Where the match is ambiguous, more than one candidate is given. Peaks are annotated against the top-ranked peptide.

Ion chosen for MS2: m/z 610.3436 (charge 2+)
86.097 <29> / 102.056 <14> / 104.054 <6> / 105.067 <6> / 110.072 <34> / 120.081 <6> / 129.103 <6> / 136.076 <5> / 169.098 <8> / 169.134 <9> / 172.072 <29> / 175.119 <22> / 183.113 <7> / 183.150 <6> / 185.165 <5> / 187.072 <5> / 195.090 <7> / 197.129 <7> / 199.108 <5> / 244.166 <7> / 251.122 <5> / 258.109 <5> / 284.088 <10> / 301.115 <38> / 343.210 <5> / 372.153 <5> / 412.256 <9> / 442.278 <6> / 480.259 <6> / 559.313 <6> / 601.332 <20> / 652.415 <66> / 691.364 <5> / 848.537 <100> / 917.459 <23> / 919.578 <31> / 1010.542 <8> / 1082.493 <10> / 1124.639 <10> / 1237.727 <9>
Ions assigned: 175.119: y1 +R | 343.210: y3 +AP | 442.278: y4 +V | 652.415: y6 +PI | 848.537: y8 +PV | 919.578: y9 +A | 172.072: b2 +NG | 301.115: b3 +E | 372.153: b4 +A | 284.088: b3-NH3 | 169.098: AP internal | 169.134: PV-CO internal | 187.072: GE internal | 197.129: PV internal | 258.109: GEA internal | 86.097: imm L/I | 102.056: imm E
Candidates, best first:
- NGEAPVPIVAPR	99%
Molecular formula: C54H90N16O16 | Monoisotopic mass: 1218.6721 Da | Bonds covered: 7 of 11 | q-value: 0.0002

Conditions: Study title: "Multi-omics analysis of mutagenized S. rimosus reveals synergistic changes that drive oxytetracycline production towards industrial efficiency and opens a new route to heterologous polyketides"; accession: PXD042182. The sample was obtained from Streptomyces rimosus subsp. rimosus. Conditions of this sample: material: cells. For digestion, trypsin was used. What were the spectra measured on? Q Exactive HF. Peaks come from MaxQuant's processed lists, in which most multiply charged fragments are given as 1+.